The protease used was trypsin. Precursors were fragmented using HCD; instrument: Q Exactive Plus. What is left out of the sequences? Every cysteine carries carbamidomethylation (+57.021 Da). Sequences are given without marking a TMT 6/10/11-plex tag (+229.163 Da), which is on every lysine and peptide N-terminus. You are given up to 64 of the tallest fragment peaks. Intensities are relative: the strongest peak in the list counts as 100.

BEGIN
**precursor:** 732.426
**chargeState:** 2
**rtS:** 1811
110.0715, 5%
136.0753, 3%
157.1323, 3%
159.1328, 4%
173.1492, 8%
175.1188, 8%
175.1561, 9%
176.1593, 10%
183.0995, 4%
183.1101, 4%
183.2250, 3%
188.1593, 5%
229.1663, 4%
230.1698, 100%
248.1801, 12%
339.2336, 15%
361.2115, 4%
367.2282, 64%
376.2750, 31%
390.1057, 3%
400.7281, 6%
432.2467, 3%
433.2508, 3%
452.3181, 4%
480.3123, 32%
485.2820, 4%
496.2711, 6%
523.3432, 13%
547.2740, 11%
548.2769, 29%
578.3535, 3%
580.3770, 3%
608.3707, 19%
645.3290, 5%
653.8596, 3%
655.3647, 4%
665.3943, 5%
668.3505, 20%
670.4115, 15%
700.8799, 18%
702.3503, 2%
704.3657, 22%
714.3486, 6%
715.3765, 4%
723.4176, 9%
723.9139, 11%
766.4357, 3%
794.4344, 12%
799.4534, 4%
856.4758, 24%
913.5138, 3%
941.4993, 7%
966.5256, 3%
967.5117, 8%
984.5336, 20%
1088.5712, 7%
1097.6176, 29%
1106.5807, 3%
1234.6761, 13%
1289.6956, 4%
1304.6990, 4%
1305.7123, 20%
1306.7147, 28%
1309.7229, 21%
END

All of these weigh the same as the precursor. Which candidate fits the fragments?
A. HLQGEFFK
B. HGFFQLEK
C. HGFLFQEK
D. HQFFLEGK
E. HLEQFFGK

Answer: A
Counting the matched b and y ions gives 14 for A, 4 for B, 4 for C, 5 for D and 7 for E.

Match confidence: 0.99
Explained peaks: 376.28 = y1; 523.34 = y2; 670.41 = y3; 799.45 = y4; 856.48 = y5; 984.53 = y6; 1097.62 = y7; 367.23 = b1; 480.31 = b2; 608.37 = b3; 665.39 = b4; 794.43 = b5; 941.50 = b6; 1088.57 = b7; 966.53 = y6-H2O; 967.51 = y6-NH3; 339.23 = a1; 452.32 = a2; 580.38 = a3; 766.44 = a5; 913.51 = a6; 723.42 = parent-H2O++; 723.91 = parent-NH3++; 110.07 = imm(H); 230.17 = whole tag